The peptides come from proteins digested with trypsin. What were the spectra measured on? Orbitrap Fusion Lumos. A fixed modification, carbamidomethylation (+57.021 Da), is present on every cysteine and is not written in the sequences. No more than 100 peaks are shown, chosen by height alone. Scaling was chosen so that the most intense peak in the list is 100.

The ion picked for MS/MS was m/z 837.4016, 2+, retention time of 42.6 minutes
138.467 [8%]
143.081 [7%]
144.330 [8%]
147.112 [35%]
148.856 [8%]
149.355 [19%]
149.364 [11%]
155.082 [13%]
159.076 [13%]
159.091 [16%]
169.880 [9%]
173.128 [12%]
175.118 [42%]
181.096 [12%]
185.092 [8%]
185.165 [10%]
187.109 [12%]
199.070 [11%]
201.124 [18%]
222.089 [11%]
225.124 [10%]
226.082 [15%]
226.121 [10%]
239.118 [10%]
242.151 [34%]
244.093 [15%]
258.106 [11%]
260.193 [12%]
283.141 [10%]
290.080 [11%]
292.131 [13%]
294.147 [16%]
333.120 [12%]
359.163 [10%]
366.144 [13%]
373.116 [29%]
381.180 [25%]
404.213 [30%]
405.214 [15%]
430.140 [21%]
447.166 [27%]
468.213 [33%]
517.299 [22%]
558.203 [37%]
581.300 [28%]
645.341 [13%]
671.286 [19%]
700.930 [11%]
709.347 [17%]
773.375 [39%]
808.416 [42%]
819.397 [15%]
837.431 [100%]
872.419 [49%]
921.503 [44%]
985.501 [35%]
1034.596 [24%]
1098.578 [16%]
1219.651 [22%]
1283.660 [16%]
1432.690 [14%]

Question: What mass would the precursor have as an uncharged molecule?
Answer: The neutral mass is 1672.789 Da, from (m/z − 1.00728) × 2.

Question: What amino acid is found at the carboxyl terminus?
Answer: K (lysine).

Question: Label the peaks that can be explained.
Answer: y1 = 147.112, y2 = 294.147, y3 = 381.180, y4 = 468.213, y5 = 581.300, y6 = 709.347, y7 = 872.419, y8 = 985.501, y9 = 1098.578, y11 = 1283.660, b2 = 244.093, y4-CH4SO = 404.213, y5-CH4SO = 517.299, y7-CH4SO = 808.416, y8-CH4SO = 921.503, b2-H2O = 226.082, b3-H2O = 373.116, b4-H2O = 430.140, b5-H2O = 558.203, b6-H2O = 671.286, int(M[Oxidation]GQ) = 333.120, int(IYQ) = 405.214, int(NM[Oxidation]GQ) = 447.166

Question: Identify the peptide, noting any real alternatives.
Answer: ENM[Oxidation]GQIIYQLSSM[Oxidation]K 99%

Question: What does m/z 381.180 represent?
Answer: For m/z 381.180, the assignment is y3: the last 3 residues (SMK), charge 1+.

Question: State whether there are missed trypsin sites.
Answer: Count: 0.

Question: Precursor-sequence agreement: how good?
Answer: The theoretical value, m/z 837.3973, yields a relative error of +5.1 ppm.